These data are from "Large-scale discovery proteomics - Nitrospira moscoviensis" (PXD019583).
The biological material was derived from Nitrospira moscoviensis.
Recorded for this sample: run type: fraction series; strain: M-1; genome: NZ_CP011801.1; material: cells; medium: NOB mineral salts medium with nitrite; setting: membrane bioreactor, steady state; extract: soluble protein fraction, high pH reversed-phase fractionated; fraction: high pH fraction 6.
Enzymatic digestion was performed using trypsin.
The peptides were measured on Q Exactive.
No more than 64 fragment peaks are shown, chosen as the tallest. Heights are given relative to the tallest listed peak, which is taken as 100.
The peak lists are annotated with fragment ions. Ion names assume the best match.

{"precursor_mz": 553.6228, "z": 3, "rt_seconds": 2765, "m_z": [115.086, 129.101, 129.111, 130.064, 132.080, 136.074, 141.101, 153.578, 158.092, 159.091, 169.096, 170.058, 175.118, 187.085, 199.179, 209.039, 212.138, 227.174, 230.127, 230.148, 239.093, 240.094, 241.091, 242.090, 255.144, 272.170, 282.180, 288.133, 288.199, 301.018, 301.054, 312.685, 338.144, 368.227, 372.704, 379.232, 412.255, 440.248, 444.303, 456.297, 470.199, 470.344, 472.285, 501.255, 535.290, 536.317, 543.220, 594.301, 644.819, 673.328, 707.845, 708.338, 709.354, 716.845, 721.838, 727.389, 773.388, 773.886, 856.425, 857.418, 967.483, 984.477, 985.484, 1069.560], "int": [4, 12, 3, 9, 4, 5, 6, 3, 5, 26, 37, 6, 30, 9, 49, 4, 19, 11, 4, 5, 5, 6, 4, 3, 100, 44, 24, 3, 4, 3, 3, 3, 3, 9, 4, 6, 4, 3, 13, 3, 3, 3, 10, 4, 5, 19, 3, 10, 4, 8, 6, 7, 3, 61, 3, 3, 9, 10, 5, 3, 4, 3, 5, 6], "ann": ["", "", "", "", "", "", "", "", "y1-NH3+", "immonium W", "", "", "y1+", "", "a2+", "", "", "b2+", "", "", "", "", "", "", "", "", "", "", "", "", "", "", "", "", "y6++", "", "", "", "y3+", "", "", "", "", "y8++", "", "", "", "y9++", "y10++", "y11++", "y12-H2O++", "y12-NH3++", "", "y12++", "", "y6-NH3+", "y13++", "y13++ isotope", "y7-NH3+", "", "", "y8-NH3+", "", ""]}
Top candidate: LLSGTWQEQGDLRR
Estimated confidence: firm
Other candidates: -
Calculated mass: 1657.8536 Da
Backbone bonds with an ion: 9 of 13
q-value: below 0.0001
Order not fixed by the main ion series: Q7-E8, Q9-D11, L12-R13